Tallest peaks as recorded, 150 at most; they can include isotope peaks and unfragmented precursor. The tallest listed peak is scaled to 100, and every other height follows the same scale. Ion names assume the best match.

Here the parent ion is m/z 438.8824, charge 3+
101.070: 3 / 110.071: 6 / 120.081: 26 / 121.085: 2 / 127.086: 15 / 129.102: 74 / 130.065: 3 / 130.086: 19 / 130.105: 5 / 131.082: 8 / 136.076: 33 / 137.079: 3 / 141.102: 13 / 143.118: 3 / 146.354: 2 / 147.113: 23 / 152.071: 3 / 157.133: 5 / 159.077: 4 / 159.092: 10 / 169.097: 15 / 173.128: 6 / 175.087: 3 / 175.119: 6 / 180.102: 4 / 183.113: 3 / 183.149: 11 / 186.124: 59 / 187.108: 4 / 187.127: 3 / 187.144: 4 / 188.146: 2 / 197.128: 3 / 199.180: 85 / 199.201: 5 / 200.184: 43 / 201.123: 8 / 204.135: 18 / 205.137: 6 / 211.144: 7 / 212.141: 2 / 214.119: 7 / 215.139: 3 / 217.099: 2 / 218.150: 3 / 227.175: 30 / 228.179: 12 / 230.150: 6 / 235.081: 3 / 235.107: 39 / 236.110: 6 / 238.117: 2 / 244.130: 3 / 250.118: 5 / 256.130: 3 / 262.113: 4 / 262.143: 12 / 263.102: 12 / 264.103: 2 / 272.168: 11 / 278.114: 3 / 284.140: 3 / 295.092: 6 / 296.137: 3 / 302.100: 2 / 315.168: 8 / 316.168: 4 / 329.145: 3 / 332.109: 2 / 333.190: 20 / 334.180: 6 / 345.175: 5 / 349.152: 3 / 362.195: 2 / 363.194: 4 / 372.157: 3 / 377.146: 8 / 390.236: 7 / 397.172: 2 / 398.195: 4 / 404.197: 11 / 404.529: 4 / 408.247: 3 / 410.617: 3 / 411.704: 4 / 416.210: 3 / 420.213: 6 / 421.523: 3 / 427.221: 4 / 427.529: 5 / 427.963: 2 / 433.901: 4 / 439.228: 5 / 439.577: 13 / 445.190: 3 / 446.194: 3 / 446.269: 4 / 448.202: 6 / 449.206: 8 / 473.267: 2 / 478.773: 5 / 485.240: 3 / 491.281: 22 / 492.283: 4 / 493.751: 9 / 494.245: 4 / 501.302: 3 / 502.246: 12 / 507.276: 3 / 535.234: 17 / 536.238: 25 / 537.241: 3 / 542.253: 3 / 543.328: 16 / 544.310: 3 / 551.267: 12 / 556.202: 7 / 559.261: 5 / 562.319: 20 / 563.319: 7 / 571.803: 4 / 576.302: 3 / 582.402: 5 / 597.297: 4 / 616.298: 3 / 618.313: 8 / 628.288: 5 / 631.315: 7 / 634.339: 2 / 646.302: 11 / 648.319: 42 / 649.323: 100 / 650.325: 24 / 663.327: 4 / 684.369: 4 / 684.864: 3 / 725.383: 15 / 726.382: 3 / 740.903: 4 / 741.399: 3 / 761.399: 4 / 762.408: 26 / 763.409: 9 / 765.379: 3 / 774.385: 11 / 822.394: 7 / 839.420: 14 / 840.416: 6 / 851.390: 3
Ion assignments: [(147.113, "y1 +K"), (262.143, "y2 +D"), (390.236, "y3 +K"), (491.281, "y4 +T"), (562.319, "y5 +A"), (725.383, "y6 +Y"), (363.194, "y6++"), (839.420, "y7 +N"), (420.213, "y7++"), (493.751, "y8++ +F"), (551.267, "y9++ +D"), (214.119, "b2 +NV"), (329.145, "b3 +D"), (129.102, "y1-H2O"), (130.086, "y1-NH3"), (244.130, "y2-H2O"), (187.108, "y3-NH3++"), (473.267, "y4-H2O"), (544.310, "y5-H2O"), (822.394, "y7-NH3"), (411.704, "y7-NH3++"), (485.240, "y8-NH3++"), (542.253, "y9-H2O++"), (186.124, "a2"), (345.175, "int. TKD"), (349.152, "int. NYA"), (377.146, "int. DFN"), (120.081, "immonium F"), (136.076, "immonium Y"), (121.085, "immonium F isotope"), (130.105, "y1-H2O isotope"), (137.079, "immonium Y isotope"), (187.127, "a2 isotope"), (492.283, "y4 isotope"), (563.319, "y5 isotope"), (726.382, "y6 isotope"), (840.416, "y7 isotope")]
Top hit: NVDFNYATKDK
Match confidence: 99%
PTMs: none | Chemical formula: C58H87N15O20 | Explained intensity: 31% | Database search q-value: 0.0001 | Protein match: Ataxin-2-like protein (Atxn2l, Q7TQH0) | Residues: 195-205 | Organism: Mus musculus
Looks chimeric with: IILSDEGK (2+), giving y2 204.135, b2 227.175, y4 448.202, y5 535.234, y6 648.319, y7 761.399

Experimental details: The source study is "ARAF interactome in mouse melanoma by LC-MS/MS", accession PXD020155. In terms of species, the sample is from Mus musculus. Recorded for this sample: strain: NRAS-mutated mouse melanoma cells; material: cultured melanoma cells; medium: HAM F-12 with 10% fetal bovine serum; extract: anti-ARAF immunoprecipitation, on-bead tryptic digest. Protease for the digest: trypsin. Acquisition: HCD on Q Exactive HF-X.